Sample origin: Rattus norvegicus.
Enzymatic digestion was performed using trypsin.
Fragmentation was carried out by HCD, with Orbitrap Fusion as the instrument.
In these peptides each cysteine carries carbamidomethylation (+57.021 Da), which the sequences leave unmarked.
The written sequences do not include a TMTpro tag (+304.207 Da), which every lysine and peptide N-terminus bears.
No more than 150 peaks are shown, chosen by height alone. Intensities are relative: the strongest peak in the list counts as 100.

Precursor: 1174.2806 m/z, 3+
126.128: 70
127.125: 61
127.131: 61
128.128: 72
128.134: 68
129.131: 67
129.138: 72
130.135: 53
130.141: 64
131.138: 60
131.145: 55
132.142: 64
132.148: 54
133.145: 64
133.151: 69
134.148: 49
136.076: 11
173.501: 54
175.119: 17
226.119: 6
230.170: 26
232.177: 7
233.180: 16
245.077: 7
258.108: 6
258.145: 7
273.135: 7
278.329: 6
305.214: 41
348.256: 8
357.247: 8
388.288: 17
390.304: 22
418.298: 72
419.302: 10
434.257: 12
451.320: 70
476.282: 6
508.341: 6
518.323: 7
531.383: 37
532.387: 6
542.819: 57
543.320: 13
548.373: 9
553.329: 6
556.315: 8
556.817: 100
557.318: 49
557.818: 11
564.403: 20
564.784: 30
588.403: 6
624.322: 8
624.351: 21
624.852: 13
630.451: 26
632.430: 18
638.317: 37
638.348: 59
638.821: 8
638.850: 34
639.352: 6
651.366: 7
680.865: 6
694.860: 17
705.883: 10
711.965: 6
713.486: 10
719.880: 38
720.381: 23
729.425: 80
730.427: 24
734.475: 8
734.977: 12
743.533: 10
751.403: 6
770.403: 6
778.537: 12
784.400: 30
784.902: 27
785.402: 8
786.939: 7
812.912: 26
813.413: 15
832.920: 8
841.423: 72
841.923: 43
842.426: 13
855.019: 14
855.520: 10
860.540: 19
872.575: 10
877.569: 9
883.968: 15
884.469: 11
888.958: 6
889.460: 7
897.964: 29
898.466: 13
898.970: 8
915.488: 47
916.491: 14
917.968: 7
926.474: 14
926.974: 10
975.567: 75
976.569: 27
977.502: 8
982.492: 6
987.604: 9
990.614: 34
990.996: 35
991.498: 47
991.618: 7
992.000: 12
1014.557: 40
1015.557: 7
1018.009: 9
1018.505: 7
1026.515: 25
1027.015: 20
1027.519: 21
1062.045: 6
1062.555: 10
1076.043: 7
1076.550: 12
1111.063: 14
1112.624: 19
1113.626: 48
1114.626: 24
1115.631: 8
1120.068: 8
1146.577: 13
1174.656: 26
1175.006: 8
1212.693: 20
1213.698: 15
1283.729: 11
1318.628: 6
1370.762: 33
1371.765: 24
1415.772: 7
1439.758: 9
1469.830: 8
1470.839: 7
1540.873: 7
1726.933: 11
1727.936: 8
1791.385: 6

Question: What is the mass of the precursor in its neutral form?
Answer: The neutral mass is 3519.820 Da, from (m/z − 1.00728) × 3.

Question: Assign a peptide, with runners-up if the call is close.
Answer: {"ILTVEDHYYEGGIGEAVSAVVVGEPGVTVTR": "90%"}

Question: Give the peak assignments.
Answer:
mz,ion
175.119,y1
476.282,y4
729.425,y7
915.488,y9
1014.557,y10
1113.626,y11
1212.693,y12
1283.729,y13
1370.762,y14
1469.830,y15
1540.873,y16
1726.933,y18
418.298,b1
531.383,b2
632.430,b3
860.540,b5
975.567,b6
1112.624,b7
556.817,b7(2+)
638.348,b8(2+)
719.880,b9(2+)
784.400,b10(2+)
812.912,b11(2+)
841.423,b12(2+)
897.964,b13(2+)
926.474,b14(2+)
990.996,b15(2+)
1026.515,b16(2+)
1076.043,b17(2+)
713.486,b4-H2O
888.958,b13-H2O(2+)
390.304,a1
245.077,int. ED
258.108,int. GEA
258.145,int. AVS
136.076,imm. Y
305.214,intact tag
126.128,reporter
127.125,reporter
127.131,reporter
128.128,reporter
128.134,reporter
129.131,reporter
129.138,reporter
130.135,reporter
130.141,reporter
131.138,reporter
131.145,reporter
132.142,reporter
132.148,reporter
133.145,reporter
133.151,reporter
134.148,reporter
419.302,b1 M+1
532.387,b2 M+1
557.318,b7(2+) M+1
557.818,b7(2+) M+2
638.850,b8(2+) M+1
639.352,b8(2+) M+2
720.381,b9(2+) M+1
730.427,y7 M+1
784.902,b10(2+) M+1
785.402,b10(2+) M+2
813.413,b11(2+) M+1
841.923,b12(2+) M+1
842.426,b12(2+) M+2
889.460,b13-H2O(2+) M+1
898.466,b13(2+) M+1
898.970,b13(2+) M+2
916.491,y9 M+1
926.974,b14(2+) M+1
976.569,b6 M+1
991.498,b15(2+) M+1
992.000,b15(2+) M+2
1015.557,y10 M+1
1027.015,b16(2+) M+1
1027.519,b16(2+) M+2
1076.550,b17(2+) M+1
1114.626,y11 M+1
1115.631,y11 M+2
1213.698,y12 M+1
1371.765,y14 M+1
1470.839,y15 M+1
1727.936,y18 M+1

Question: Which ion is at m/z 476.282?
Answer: m/z 476.282 is labelled y4, which refers to the last 4 residues (TVTR), charge 1+.

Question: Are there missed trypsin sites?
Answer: Missed cleavages: none.